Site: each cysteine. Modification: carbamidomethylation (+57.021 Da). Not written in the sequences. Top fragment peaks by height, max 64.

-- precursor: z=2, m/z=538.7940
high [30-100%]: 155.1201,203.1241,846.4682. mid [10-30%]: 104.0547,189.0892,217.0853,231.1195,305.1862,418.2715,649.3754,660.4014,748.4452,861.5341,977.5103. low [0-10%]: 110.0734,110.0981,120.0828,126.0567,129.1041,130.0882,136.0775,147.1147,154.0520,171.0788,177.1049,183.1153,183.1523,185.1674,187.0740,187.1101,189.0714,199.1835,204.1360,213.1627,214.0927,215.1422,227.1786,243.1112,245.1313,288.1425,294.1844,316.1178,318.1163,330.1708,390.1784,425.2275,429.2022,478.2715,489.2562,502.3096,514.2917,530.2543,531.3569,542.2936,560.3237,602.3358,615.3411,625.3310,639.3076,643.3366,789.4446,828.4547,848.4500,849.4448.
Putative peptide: VMGEELLTGK (prob. 0.99)
Chemical formula: C46H81N11O16S; Mass error: +14.0 ppm; Matched intensity: 58%; Bonds covered: 9 of 9; Species: Carnobacterium divergens
Explained peaks:
* 203.1241 = a2
* 846.4682 = y8
* 305.1862 = y3
* 977.5103 = y9
* 231.1195 = b2
* 418.2715 = y4
* 104.0547 = immonium M
* 660.4014 = y6
* 316.1178 = internal GEE
* 429.2022 = internal GEEL
* 129.1041 = y1-H2O
* 531.3569 = y5
* 199.1835 = internal LL-CO
* 187.0740 = internal GE
* 204.1360 = y2
* 147.1147 = y1
* 789.4446 = y7
* 828.4547 = y8-H2O
* 489.2562 = y9^2
* 288.1425 = b3
* 189.0714 = internal MG
* 130.0882 = y1-NH3
* 187.1101 = y2-NH3
* 318.1163 = internal MGE
* 215.1422 = internal LT
* 227.1786 = internal LL
Likely also present: SELVFNQIK (2+, m/z 539.31): b2 217.0853, b3 330.1708, y5 649.3754, y6 748.4452, y7 861.5341

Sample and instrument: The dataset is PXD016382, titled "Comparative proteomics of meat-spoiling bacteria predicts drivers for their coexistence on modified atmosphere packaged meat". Experimental condition: material: bacterial cells; medium: meat simulation medium; time: exponential growth phase. Protein digestion was performed with trypsin. Mass spectrometer: Q Exactive HF-X. Fragmentation method: HCD.